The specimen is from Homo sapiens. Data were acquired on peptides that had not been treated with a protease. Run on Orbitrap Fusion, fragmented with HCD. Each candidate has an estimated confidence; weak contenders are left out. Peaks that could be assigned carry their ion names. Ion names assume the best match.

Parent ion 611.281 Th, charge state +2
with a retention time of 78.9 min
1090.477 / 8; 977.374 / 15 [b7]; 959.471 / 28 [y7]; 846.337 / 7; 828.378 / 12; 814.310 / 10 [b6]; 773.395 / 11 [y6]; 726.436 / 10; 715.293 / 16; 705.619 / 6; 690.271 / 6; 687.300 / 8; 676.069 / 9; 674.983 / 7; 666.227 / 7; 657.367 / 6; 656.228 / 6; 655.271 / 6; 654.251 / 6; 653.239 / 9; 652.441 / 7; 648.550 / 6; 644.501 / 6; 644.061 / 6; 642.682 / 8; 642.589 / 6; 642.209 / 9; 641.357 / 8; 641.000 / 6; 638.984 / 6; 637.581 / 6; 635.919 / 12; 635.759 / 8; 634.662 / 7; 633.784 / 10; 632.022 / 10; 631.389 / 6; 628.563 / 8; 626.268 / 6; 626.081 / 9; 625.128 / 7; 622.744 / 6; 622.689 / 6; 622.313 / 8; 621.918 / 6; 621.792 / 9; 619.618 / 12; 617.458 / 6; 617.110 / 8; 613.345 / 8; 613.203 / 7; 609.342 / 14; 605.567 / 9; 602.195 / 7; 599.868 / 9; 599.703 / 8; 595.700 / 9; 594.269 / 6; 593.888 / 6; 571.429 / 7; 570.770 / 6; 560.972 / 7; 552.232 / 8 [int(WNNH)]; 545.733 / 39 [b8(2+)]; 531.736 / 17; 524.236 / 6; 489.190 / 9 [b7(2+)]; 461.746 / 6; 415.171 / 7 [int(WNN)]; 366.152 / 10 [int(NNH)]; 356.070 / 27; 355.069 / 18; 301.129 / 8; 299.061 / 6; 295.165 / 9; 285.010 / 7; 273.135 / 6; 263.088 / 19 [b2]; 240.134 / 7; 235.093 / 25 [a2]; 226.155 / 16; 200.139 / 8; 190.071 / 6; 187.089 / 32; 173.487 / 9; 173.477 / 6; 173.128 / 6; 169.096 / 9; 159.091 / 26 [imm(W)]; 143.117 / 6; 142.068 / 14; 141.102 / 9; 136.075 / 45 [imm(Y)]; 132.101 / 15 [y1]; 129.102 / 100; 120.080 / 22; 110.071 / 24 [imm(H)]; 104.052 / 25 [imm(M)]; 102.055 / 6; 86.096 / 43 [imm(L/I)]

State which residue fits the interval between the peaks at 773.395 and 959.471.
The peaks are 186.076 apart, matching tryptophan (W) with residue mass 186.079.

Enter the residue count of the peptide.
A total of 9 residues.

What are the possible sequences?
MMWNNHYIL
Confidence: 0.95

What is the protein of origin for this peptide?
Protein mono-ADP-ribosyltransferase TIPARP (TIPARP, Q7Z3E1), residues 382 to 390.

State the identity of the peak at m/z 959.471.
For m/z 959.471, the assignment is y7: the last 7 residues (WNNHYIL), charge 1+.

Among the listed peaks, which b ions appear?
b2, b6, b7 and b8.